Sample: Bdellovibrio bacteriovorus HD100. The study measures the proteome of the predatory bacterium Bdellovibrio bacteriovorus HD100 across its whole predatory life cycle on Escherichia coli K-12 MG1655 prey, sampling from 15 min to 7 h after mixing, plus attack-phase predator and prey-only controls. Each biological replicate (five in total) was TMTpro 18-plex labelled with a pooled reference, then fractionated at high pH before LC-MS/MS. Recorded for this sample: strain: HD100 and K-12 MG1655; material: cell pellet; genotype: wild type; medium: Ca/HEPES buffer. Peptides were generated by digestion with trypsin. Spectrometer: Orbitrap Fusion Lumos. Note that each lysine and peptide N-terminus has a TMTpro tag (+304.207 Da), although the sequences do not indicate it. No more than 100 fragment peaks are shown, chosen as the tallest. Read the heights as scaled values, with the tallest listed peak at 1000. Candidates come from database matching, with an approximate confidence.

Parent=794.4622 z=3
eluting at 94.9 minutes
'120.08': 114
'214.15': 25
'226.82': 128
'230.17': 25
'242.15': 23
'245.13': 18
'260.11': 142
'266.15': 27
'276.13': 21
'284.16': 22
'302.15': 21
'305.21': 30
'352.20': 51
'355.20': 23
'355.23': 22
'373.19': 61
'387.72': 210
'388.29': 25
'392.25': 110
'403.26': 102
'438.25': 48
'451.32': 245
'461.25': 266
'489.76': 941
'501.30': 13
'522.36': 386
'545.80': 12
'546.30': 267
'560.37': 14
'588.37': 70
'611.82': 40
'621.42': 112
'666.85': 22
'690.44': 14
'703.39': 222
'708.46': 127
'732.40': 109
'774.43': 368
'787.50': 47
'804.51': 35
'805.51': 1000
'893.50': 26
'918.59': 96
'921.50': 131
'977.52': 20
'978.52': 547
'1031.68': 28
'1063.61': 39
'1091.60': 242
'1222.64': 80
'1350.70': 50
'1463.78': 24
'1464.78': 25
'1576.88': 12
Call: SPVDAFGLMQLLPSVAK
ID confidence: secure, 99%
Competing matches: none close
Modified residues: only the fixed ones | Chemical formula: C97[13C]14H183N21[15N]4O29S | Calculated monoisotopic mass: 2380.3685 Da | Explained intensity: 68% | Bond coverage: 15 of 16 | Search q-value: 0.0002 | Protein: Soluble lytic murein transglycosylase (Bd1285, Q6MNH0) | Neutral mass: 2380.365 Da | Order taken from the database: P2-V3
Peak assignments: {"immonium F": 120.08, "int(QL-CO)": 214.15, "int(QL)": 242.15, "int(LM)": 245.13, "int(MQ)": 260.11, "int(PSV-H2O)": 266.15, "int(AFG)": 276.13, "int(PSV)": 284.16, "int(GLM)": 302.15, "whole tag": 305.21, "int(PSVA)": 355.20, "int(QLL)": 355.23, "int(LMQ)": 373.19, "b1": 392.25, "y5 2+": 403.26, "y1": 451.32, "y2": 522.36, "a3": 560.37, "b3": 588.37, "y3": 621.42, "y4-H2O": 690.44, "b4": 703.39, "y4": 708.46, "b5": 774.43, "y5-H2O": 787.50, "y5": 805.51, "a6": 893.50, "y6": 918.59, "b6": 921.50, "b7": 978.52, "y7": 1031.68, "a8": 1063.61, "b8": 1091.60, "b9": 1222.64, "b10": 1350.70, "b11": 1463.78, "b11 isotope": 1464.78, "b12": 1576.88}